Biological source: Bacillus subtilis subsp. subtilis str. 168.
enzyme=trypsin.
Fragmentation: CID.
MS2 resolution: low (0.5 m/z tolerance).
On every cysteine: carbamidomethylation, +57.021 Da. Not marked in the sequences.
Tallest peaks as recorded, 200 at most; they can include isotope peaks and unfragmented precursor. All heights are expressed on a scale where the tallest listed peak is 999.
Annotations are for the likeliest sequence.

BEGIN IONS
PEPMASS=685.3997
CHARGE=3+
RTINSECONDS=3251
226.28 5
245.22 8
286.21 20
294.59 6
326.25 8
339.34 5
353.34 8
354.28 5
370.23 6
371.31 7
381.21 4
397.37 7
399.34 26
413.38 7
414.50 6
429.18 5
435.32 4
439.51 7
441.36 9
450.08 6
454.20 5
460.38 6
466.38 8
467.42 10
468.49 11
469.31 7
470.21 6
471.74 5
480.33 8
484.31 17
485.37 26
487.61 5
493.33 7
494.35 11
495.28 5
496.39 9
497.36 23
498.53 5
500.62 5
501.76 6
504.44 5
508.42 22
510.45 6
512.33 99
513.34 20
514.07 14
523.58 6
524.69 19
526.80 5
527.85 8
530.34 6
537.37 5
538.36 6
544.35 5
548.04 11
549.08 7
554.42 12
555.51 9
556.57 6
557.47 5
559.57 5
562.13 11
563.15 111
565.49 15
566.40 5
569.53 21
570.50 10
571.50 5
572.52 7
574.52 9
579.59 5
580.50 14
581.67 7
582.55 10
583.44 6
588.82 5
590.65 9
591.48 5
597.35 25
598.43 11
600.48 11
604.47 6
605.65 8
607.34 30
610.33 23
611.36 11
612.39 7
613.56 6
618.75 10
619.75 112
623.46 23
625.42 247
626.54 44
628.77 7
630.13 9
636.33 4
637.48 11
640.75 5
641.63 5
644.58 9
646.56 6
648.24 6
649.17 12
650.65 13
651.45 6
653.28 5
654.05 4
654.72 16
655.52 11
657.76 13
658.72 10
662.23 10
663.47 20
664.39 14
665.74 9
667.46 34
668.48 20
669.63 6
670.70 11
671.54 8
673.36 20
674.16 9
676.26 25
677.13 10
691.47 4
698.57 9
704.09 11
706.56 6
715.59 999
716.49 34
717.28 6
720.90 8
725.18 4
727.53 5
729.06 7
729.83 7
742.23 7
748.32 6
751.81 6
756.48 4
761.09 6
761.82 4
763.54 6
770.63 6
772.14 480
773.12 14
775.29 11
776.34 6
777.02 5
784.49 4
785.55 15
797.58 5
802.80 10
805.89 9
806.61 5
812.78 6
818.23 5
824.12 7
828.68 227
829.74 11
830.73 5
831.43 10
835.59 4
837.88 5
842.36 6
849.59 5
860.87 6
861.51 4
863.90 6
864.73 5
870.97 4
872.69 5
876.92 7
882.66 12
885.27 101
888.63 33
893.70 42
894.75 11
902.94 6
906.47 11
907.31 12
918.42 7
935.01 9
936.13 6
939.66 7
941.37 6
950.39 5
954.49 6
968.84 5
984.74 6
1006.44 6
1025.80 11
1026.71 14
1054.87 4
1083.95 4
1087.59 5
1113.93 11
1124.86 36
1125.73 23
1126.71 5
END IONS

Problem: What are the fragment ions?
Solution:
mz,ion
485.37,y4
715.59,y12++
772.14,y13++
828.68,y14++
885.27,y15++
286.21,b3
399.34,b4
512.33,b5
625.42,b6
663.47,b12++
607.34,b6-H2O
597.35,a6
513.34,b5 iso1
626.54,b6 iso1

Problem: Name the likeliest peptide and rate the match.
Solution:
  ADVLLLGPQVRYMLPQLK - almost certain, 99%